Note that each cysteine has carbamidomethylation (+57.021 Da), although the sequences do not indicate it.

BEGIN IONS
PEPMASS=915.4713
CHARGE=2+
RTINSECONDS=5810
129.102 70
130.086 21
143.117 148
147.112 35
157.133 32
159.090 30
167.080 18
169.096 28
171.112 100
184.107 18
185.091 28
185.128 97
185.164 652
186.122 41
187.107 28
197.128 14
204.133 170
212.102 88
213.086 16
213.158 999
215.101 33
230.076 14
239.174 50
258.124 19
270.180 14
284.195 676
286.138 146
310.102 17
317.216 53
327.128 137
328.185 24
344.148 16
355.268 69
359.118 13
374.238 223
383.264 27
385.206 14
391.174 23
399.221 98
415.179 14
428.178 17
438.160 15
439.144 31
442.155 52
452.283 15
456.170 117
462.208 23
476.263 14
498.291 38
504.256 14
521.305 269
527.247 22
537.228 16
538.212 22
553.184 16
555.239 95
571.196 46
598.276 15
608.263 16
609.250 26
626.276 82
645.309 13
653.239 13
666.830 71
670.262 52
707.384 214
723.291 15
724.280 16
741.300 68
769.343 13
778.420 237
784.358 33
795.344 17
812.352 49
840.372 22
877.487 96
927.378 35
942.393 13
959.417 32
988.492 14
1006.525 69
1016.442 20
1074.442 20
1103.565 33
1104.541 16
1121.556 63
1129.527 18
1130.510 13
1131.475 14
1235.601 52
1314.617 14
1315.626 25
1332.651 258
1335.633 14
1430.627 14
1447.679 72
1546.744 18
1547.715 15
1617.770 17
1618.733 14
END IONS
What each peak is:
147.11 y(1)
204.13 y(2)
317.22 y(3)
374.24 y(4)
521.31 y(5)
707.38 y(6)
778.42 y(7)
877.49 y(8)
1006.53 y(9)
1121.56 y(10)
1235.60 y(11)
1332.65 y(12)
666.83 y(12)^2
1447.68 y(13)
1546.74 y(14)
1617.77 y(15)
213.16 b(2)
284.20 b(3)
383.26 b(4)
498.29 b(5)
129.10 y(1)-H2O
130.09 y(1)-NH3
186.12 y(2)-H2O
187.11 y(2)-NH3
1315.63 y(12)-NH3
185.16 a(2)
355.27 a(4)
143.12 int AV-CO
157.13 int LA-CO
171.11 int AV
184.11 int PN-CO
185.09 int DP-CO
185.13 int LA
212.10 int PN
213.09 int DP
215.10 int VD
230.08 int ND
258.12 int AW
286.14 int AVD
327.13 int DPN
359.12 int NDE
391.17 int WFG
399.22 int LAVD
415.18 int DEVA
442.16 int DPND
456.17 int PNDE
462.21 int AWFG
504.26 int VAWF
555.24 int PNDEV
626.28 int PNDEVA
159.09 Imm-W
Ranked matches:
  VLAVDPNDEVAWFGLGK [0.99]
Modified residues: none
Calculated mass: 1828.9359 Da
Mass error: -4.3 ppm
Bonds covered: 15 of 16
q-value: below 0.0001
Organism: Nitrospira moscoviensis
Measured neutral mass: 1828.928 Da

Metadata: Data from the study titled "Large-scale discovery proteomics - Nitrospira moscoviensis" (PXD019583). The sample analysed here came from Nitrospira moscoviensis. Sample details: run type: fraction series; strain: M-1; genome: NZ_CP011801.1; material: cells; medium: NOB mineral salts medium with nitrite; setting: membrane bioreactor, steady state; extract: soluble protein fraction, high pH reversed-phase fractionated; fraction: high pH fraction 6. The protease used was trypsin. Which instrument? Q Exactive.